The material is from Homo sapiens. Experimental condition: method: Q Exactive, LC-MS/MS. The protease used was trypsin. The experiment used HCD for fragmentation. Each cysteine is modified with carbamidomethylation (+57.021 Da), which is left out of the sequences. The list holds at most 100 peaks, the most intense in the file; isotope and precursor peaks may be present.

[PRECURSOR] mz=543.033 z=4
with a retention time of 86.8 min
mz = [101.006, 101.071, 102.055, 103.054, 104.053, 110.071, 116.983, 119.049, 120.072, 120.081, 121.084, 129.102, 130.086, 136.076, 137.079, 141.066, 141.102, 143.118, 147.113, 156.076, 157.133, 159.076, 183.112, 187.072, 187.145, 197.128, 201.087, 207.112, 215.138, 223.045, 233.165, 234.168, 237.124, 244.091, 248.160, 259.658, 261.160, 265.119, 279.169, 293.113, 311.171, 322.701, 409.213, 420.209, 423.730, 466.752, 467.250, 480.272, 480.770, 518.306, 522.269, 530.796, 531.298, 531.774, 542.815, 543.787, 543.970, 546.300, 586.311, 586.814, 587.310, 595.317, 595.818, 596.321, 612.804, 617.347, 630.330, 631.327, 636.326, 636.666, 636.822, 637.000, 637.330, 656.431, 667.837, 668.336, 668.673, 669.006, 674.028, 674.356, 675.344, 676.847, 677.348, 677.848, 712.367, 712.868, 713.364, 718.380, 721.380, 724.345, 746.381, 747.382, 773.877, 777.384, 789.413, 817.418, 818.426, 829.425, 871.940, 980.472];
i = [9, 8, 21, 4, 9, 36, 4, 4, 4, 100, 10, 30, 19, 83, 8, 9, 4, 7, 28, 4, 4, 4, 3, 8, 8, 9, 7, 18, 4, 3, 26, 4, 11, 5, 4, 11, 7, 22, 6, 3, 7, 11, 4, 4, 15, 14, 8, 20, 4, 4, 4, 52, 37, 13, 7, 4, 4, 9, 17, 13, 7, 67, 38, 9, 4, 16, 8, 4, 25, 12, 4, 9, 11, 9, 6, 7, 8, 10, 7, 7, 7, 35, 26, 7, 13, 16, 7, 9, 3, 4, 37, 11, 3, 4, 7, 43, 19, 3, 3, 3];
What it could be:
1. FREIAEAYETLSDANRRK (near certain)
Calculated mass: 2168.0974 Da | Matched intensity: 67% | Cleavages seen: 9 of 17 | Protein: DnaJ homolog subfamily B member 9 (DNAJB9, Q9UBS3) | Residues: 67-84 | Order not fixed by the main ion series: F1-I4, A5-E6, S12-D13, A14-R17
Assignments: Imm-E (102.055) | Imm-F (120.081) | Imm-F iso1 (121.084) | y1-H2O (129.102) | y1-NH3 (130.086) | Imm-Y (136.076) | Imm-Y iso1 (137.079) | y1 (147.113) | internal-DA-CO (159.076) | internal-DA (187.072) | internal-TL-CO (187.145) | internal-TL-H2O (197.128) | internal-AE (201.087) | internal-TL (215.138) | internal-YE-CO (265.119) | internal-YE (293.113) | y5(2+) (322.701) | b7(2+) (409.213) | y7(2+) (423.730) | y8(2+) (480.272) | y8(2+) iso1 (480.770) | a4 (518.306) | y9(2+) (530.796) | y9(2+) iso1 (531.298) | b4 (546.300) | y10-H2O(2+) (586.311) | y10-H2O(2+) iso1 (586.814) | y10(2+) (595.317) | y10(2+) iso1 (595.818) | y10(2+) iso2 (596.321) | y11-H2O(2+) (667.837) | y11-NH3(2+) (668.336) | y11(2+) (676.847) | y11(2+) iso1 (677.348) | y11(2+) iso2 (677.848) | y12(2+) (712.367) | y12(2+) iso1 (712.868) | y12(2+) iso2 (713.364) | b6 (746.381) | b6 iso1 (747.382) | b7 (817.418) | b7 iso1 (818.426) | y7-NH3 (829.425) | b8 (980.472)